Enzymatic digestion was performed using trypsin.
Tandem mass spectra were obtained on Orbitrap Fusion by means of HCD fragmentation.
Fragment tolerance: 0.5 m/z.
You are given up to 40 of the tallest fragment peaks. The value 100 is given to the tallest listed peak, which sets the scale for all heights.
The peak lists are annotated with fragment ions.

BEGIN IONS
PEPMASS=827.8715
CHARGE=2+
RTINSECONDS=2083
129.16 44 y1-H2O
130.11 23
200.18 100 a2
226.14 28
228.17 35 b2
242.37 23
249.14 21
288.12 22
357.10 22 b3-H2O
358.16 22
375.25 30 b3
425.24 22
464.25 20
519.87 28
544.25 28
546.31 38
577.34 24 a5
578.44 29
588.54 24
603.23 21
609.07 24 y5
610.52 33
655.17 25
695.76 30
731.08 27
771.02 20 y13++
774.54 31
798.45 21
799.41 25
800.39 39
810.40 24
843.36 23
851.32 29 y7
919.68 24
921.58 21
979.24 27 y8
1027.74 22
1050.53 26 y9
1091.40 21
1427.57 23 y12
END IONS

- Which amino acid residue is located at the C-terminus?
  That is lysine (K).

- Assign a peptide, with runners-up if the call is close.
  NIFTEAQNQEM[Oxidation]DAK, near certain

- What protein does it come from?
  Sulfotransferase (XELAEV_18026753mg, A0A974HJA9), residues 299 to 312; number of other genes with the same peptide: 4.

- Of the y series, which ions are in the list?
  y5, y7, y8, y9, y12 and y13.

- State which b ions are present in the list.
  b2 and b3.

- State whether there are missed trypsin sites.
  There are none.